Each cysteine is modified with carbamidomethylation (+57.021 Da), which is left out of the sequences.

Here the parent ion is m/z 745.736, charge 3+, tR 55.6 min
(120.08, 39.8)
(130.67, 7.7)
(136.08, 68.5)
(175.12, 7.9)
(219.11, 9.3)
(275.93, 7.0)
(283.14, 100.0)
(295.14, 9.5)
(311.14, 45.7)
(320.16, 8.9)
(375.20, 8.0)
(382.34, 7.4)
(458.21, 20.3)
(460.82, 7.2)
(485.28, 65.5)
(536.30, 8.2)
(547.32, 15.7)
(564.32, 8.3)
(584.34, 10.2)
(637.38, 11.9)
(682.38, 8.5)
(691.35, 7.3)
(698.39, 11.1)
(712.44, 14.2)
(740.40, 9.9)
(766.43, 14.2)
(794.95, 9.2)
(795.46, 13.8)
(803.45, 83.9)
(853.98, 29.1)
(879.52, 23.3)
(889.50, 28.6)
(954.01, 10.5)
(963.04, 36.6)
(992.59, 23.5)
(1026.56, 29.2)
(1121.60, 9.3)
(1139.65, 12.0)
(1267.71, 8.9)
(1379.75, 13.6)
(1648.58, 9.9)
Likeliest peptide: YFFATPLQQLAQDKVPNVR - 99%
Mods: none | Theoretical neutral mass: 2234.1848 Da | Intensity explained: 75% | Bonds covered: 12 of 18 | Taxon: Caenorhabditis elegans | Measured neutral mass: 2234.186 Da
What each peak is:
120.08: F immonium
136.08: Y immonium
175.12: y1
219.11: internal FA
283.14: a2
295.14: internal FF
311.14: b2
320.16: internal FAT
458.21: b3
485.28: y4
584.34: y5
698.39: y12++
712.44: y6
794.95: y14-NH3++
803.45: y14++
853.98: y15++
889.50: y16++
954.01: y17-H2O++
963.04: y17++
1026.56: y9
1139.65: y10
1267.71: y11

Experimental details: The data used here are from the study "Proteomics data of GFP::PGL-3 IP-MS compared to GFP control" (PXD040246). Taxon: Caenorhabditis elegans. The sample: material: embryos; treatment: heat stress (26 °C); extract: GFP-Trap immunoprecipitation. enzyme=trypsin. MS2 spectra: HCD, acquired on Orbitrap Exploris 480.